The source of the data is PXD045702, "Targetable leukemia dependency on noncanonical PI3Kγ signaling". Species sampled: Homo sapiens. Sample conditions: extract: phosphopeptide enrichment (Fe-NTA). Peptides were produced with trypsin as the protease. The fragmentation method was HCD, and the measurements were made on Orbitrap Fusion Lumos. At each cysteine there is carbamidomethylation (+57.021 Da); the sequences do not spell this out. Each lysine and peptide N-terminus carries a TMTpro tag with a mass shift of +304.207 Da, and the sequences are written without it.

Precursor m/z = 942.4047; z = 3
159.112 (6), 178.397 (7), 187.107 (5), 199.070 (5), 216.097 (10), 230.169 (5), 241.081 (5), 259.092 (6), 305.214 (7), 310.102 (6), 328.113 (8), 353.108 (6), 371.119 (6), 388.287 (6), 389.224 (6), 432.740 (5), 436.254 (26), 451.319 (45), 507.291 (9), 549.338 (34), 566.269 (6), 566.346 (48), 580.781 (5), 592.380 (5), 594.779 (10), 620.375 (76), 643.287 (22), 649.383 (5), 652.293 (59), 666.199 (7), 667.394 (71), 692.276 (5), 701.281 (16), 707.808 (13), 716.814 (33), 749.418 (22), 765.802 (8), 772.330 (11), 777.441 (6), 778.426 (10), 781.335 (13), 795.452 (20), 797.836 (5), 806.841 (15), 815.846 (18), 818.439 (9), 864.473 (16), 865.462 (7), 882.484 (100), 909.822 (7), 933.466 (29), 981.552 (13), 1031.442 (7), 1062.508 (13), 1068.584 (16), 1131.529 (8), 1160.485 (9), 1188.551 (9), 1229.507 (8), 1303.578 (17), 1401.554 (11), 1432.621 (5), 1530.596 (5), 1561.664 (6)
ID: MLAES(+79.97)DES(+79.97)GDEESVSQTDK
Match confidence: confident, 99%
Runners-up: n/a
Molecular formula: C96[13C]14H181N23[15N]4O52P2S | Theoretical neutral mass: 2824.1896 Da | Bond coverage: 13 of 18 | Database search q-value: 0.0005 | Protein: Oxysterol-binding protein 1 (OSBP, P22059) | Position in protein: 186-204 | Organism: Homo sapiens | Neutral mass: 2824.192 Da
Assignments: 159.112 internal SV-CO, 187.107 internal SV, 216.097 internal SQ, 241.081 internal EE-H2O, 259.092 internal EE, 305.214 intact tag, 389.224 y4-H2O++, 432.740 y5-H2O++, 436.254 b1, 451.319 y1, 549.338 b2, 566.346 y2, 592.380 a3, 620.375 b3, 649.383 y3-H2O, 667.394 y3, 749.418 b4, 777.441 y4-H2O, 778.426 y4-NH3, 795.452 y4, 818.439 b5-H3PO4, 864.473 y5-H2O, 865.462 y5-NH3, 882.484 y5, 933.466 b6-H3PO4, 981.552 y6, 1031.442 b6, 1062.508 b7-H3PO4, 1068.584 y7, 1160.485 b7, 1229.507 b8-H3PO4, 1401.554 b10-H3PO4, 1530.596 b11-H3PO4